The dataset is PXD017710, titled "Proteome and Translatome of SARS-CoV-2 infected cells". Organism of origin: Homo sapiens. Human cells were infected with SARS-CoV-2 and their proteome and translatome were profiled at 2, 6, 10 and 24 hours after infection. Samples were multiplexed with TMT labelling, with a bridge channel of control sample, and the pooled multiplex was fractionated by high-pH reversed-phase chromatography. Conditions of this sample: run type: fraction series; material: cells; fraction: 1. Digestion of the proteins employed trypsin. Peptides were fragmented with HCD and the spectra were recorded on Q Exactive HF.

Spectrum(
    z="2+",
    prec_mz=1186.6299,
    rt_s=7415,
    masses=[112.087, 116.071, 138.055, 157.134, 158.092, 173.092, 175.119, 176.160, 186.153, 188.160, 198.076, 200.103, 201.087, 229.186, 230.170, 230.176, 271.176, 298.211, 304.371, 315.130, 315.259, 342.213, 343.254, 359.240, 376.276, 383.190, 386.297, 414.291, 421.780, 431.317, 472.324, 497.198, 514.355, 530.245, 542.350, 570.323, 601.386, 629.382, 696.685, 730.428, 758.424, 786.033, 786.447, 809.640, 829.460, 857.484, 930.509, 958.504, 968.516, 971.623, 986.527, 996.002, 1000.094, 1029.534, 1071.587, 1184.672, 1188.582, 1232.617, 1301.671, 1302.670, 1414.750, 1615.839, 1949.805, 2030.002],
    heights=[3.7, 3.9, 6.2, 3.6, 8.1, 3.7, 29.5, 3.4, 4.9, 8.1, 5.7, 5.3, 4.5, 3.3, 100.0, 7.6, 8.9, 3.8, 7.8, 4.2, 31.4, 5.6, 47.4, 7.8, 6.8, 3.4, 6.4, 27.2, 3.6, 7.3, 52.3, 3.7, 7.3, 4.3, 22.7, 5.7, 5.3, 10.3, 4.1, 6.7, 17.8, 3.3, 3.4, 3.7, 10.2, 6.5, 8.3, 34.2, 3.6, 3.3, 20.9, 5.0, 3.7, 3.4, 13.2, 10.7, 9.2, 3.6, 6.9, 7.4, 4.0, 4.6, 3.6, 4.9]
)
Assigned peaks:
* 175.119 = y1 +R
* 359.240 = y3 +AL
* 472.324 = y4 +L
* 786.447 = y7 +QAD
* 857.484 = y8 +A
* 986.527 = y9 +E
* 1188.582 = y11 +SD
* 1301.671 = y12 +I
* 1414.750 = y13 +L
* 2030.002 = y19
* 343.254 = b1 +(+229.16)-I
* 414.291 = b2 +A
* 542.350 = b3 +Q
* 629.382 = b4 +S
* 758.424 = b5 +E
* 829.460 = b6 +A
* 958.504 = b7 +E
* 1071.587 = b8 +L
* 1184.672 = b9 +I
* 158.092 = y1-NH3
* 271.176 = y2-NH3
* 342.213 = y3-NH3
* 570.323 = y5-NH3
* 968.516 = y9-H2O
* 315.259 = a1
* 386.297 = a2
* 514.355 = a3
* 601.386 = a4
* 730.428 = a5
* 930.509 = a7
* 173.092 = internal-EA-CO
* 200.103 = internal-AQ
* 201.087 = internal-EA
* 298.211 = internal-LAL
* 315.130 = internal-QAD
* 112.087 = Imm-R-NH3
* 230.170 = cleaved tag
* 1302.670 = y12 M+1
Best match: (+229.16)-IAQSEAELISDEAQADLALR (confident)
PTMs: a TMT 6/10/11-plex tag on the N-terminus; Calculated mass: 2371.2434 Da; Share of listed intensity explained: 82%; Backbone bonds with an ion: 15 of 19; From protein: Unconventional myosin-VI (MYO6, Q9UM54); Protein positions: 1016-1035; Organism: Homo sapiens